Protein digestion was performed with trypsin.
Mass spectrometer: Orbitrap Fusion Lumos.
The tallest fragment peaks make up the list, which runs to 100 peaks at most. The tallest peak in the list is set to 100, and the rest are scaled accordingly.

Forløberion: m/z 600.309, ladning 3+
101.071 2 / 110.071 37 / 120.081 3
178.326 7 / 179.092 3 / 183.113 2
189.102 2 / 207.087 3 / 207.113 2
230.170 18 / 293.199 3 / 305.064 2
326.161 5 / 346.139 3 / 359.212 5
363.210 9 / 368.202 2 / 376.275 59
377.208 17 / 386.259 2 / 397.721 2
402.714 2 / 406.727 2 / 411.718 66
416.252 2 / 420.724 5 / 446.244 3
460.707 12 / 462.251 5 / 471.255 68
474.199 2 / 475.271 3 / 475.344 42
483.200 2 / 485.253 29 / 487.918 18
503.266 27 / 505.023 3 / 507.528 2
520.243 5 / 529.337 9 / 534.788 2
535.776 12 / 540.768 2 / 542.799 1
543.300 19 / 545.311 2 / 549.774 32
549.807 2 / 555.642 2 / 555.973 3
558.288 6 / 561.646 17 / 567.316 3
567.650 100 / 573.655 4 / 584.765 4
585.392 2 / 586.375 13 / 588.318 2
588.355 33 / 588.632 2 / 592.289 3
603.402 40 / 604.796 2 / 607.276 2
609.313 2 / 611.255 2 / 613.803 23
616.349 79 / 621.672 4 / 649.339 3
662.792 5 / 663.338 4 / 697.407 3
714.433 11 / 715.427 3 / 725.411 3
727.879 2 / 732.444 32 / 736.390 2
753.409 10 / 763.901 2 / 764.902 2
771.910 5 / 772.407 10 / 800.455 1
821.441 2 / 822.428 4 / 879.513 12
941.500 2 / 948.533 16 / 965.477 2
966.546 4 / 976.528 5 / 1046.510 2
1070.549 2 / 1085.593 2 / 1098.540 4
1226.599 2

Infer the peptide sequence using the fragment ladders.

The uncharged mass of the precursor at m/z 600.309 (3+) is 1797.905 Da.

Reading the y ions from the C-terminus, with water plus a proton (19.018) as the start:
y1 376.275: +357.257 = K(+229.16)
y2 475.344: +99.069 = V
y3 603.402: +128.058 = Q
y4 732.444: +129.042 = E
y5 879.513: +147.069 = F
y6 1046.510: +166.997 = S(+79.97)
MH+ exceeds the last y ion by 752.40, corresponding to a gap (residues unknown)

The b ladder begins at 1.007 (a proton) and is read from the N-terminus:
b1 359.212: +358.205 = E with the terminal +229.16
b2 446.244: +87.032 = S
b3 503.266: +57.022 = G
b4 616.349: +113.083 = L/I
b5 753.409: +137.060 = H

The peptide that matches is [TMT6plex]-ESGLHS[Phospho]FEQVK[TMT6plex], with a calculated mass of 1797.907 Da. Telling L from I takes more than these masses.

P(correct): 0.99
Interpreted peaks: y1+ at 376.275 | y2+ at 475.344 | y3+ at 603.402 | y4+ at 732.444 | y5+ at 879.513 | y6+ at 1046.510 | y7++ at 592.289 | b1+ at 359.212 | b2+ at 446.244 | b3+ at 503.266 | b4+ at 616.349 | b5+ at 753.409 | b5++ at 377.208 | b6++ at 460.707 | b9++ at 662.792 | y3-H2O+ at 585.392 | y3-NH3+ at 586.375 | y4-H2O+ at 714.433 | y6-H3PO4+ at 948.533 | y7-H3PO4+ at 1085.593 | y7-H3PO4++ at 543.300 | b3-H2O+ at 485.253 | b5-H2O++ at 368.202 | b6-H3PO4+ at 822.428 | b6-H3PO4++ at 411.718 | b8-H3PO4+ at 1098.540 | b8-H3PO4++ at 549.774 | b9-H3PO4+ at 1226.599 | b9-H3PO4++ at 613.803 | b10-H3PO4++ at 663.338 | a3+ at 475.271 | a4+ at 588.355 | a5+ at 725.411 | parent-H3PO4+++ at 567.650 | int HS[Phospho] at 305.064 | immonium Q at 101.071 | immonium H at 110.071 | immonium F at 120.081 | cleaved tag at 230.170